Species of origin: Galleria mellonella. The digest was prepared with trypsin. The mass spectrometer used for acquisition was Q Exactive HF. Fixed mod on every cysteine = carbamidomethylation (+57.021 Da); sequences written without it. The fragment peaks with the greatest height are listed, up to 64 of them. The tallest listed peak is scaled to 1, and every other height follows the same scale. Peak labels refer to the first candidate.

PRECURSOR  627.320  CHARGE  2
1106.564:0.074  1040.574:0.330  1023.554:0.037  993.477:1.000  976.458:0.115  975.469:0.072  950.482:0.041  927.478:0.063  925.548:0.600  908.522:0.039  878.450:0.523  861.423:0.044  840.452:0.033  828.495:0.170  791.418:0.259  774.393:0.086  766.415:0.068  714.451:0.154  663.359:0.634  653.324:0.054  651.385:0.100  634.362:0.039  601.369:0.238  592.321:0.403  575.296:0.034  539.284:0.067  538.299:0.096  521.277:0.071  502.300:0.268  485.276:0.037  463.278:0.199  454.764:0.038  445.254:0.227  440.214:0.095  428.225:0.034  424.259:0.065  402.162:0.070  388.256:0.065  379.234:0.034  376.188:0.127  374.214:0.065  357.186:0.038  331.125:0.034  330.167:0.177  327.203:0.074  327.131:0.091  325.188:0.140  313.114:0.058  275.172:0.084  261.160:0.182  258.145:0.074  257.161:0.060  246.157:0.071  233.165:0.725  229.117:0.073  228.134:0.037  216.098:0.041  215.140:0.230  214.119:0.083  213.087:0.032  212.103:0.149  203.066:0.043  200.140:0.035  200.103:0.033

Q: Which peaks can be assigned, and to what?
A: y2 +AR = 246.157; y3 +Q = 374.214; y4 +A = 445.254; y5 +F = 592.321; y6 +A = 663.359; y7 +Q = 791.418; y8 +S = 878.450; y9 +D = 993.477; y10 +L = 1106.564; b2 +FL = 261.160; b3 +D = 376.188; y3-NH3 = 357.186; y4-NH3 = 428.225; y5-NH3 = 575.296; y7-NH3 = 774.393; y8-NH3 = 861.423; y9-H2O = 975.469; y9-NH3 = 976.458; a2 = 233.165; int QA = 200.103; int DS = 203.066; int SQ = 216.098; int LD = 229.117; int DSQ-H2O = 313.114; int DSQ = 331.125; int DSQA = 402.162

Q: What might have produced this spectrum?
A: FLDSQAFAQAR (prob. 0.99)
Another precursor seems to contribute: TLDPNLVNIQK (2+), giving b2 = 215.140; y2 = 275.172; b3 = 330.167; y3 = 388.256; y4 = 502.300; y5 = 601.369; y6 = 714.451; y7 = 828.495; y8 = 925.548; y9 = 1040.574